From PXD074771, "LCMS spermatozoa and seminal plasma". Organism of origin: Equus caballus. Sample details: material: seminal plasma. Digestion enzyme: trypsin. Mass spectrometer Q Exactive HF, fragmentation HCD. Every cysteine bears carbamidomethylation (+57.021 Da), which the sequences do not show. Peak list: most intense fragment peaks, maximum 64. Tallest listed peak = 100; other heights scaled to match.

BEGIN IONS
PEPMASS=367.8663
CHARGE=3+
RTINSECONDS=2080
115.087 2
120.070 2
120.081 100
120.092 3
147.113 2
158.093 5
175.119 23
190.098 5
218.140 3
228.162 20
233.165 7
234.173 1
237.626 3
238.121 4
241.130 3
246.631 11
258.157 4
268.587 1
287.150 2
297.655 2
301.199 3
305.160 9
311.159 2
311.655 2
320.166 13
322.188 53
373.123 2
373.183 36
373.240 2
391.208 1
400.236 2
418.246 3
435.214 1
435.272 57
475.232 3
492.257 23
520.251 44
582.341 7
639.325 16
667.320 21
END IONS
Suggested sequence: TRDFFLFR 99%
Mods: none | Precursor error: +0.3 ppm | Matched intensity: 81% | Protein: Uncharacterized protein (F7DKI9) | Organism: Equus caballus | Measured neutral mass: 1100.577 Da
Fragment matches: 175.119 (y1) | 322.188 (y2) | 435.272 (y3) | 218.140 (y3^2) | 582.341 (y4) | 258.157 (b2) | 373.183 (b3) | 520.251 (b4) | 667.320 (b5) | 158.093 (y1-NH3) | 305.160 (y2-NH3) | 418.246 (y3-NH3) | 492.257 (y7-NH3^2) | 241.130 (b2-NH3) | 639.325 (a5) | 120.081 (Imm-F)